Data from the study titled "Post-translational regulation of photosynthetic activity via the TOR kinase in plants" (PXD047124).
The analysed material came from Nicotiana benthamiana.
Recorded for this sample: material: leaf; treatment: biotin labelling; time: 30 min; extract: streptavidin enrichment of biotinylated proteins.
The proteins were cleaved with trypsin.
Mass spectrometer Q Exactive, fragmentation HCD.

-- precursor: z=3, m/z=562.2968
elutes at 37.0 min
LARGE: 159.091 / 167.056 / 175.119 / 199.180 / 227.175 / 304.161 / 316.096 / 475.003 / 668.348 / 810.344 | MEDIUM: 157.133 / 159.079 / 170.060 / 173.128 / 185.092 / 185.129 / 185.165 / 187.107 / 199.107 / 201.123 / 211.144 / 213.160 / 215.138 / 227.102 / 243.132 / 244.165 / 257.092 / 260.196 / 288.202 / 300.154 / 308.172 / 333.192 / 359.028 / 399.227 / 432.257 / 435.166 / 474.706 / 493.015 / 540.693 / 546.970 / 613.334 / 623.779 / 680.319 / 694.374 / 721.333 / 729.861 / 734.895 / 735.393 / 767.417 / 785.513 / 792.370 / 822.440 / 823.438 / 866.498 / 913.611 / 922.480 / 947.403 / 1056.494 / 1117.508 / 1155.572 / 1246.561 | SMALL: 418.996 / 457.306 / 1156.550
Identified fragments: {"y(1)": 175.12, "a(2)": 199.18, "b(2)": 227.18, "internal-IEG": 300.15, "y(2)": 304.16, "internal-GLH": 308.17, "internal-VIEG": 399.23, "y(10)++": 623.78, "y(11)++": 680.32, "y(12)++": 729.86, "y(6)": 810.34, "y(7)": 947.40, "y(9)": 1117.51, "y(10)": 1246.56}
Suggested sequence: ILVIEGLHPMYDER, leaning, 75% / ILVIEGLHPM(+15.99)FDER, doubtful, 15%
Observed mass: 1683.869 Da